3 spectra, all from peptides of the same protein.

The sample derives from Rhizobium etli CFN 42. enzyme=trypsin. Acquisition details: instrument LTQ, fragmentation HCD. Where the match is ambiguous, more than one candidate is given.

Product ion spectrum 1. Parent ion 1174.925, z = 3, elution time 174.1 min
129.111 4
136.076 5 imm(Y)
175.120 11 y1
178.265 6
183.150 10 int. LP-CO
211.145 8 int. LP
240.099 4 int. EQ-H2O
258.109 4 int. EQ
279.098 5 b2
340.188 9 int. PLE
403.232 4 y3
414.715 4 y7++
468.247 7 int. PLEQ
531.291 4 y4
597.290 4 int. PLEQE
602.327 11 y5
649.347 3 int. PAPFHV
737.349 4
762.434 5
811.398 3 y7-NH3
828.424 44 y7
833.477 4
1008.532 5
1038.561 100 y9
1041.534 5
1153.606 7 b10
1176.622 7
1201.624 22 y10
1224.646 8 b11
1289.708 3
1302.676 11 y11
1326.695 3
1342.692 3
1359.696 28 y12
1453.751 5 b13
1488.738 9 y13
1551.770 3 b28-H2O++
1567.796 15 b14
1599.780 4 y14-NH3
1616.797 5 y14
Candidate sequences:
- YDLPAPFHVLATQNPLEQEGTYPLPEAQLDR | very high

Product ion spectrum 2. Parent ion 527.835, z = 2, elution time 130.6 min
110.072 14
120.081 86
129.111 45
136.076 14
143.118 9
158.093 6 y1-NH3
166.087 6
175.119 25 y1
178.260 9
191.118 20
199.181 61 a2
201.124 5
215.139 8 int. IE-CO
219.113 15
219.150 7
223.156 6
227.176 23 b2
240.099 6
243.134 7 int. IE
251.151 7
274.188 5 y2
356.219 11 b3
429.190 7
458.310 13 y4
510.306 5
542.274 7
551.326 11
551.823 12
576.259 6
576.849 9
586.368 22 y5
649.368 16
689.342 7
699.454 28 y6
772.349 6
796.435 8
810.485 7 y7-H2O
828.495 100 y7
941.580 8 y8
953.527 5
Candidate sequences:
- LIEIQALVR | very high

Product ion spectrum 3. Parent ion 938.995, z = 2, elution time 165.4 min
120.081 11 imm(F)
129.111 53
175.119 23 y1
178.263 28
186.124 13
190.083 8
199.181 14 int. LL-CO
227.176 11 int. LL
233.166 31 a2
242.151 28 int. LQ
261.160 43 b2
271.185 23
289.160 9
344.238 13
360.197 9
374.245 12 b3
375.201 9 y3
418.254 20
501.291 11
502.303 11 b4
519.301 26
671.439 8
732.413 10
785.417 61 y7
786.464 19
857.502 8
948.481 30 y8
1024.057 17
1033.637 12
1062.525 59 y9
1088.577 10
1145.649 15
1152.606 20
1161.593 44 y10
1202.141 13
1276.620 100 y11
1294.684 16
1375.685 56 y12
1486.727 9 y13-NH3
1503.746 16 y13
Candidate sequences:
- FLLQVDVNYPELAAER | very high

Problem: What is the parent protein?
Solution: Methanol dehydrogenase regulator MoxR-like protein (RHE_CH03052, Q2K5R7).

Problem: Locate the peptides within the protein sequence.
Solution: YDLPAPFHVLATQNPLEQEGTYPLPEAQLDR (154-184), FLLQVDVNYPELAAER (185-200), LIEIQALVR (223-231).

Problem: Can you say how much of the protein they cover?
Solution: Coverage: 56 of 334 residues, 17%.